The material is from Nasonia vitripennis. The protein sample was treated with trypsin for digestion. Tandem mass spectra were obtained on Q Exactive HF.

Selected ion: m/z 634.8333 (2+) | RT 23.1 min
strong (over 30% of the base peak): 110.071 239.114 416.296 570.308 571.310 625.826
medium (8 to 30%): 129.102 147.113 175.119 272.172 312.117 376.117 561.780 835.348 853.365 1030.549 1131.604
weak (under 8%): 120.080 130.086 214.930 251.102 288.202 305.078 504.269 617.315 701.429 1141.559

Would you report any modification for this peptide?
No modification to report.

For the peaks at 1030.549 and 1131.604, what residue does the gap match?
The gap amounts to 101.055; the matching residue is threonine (T) at residue mass 101.048.

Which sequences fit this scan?
HTVDDGLDLRK (confidence 0.99)

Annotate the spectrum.
110.071,imm H
625.826,p-H2O(2+)
239.114,b2
416.296,y3
129.102,y1-H2O
1030.549,y9
1131.604,y10
853.365,b8
147.113,y1
561.780,b10(2+)
835.348,b8-H2O
701.429,y6
130.086,y1-NH3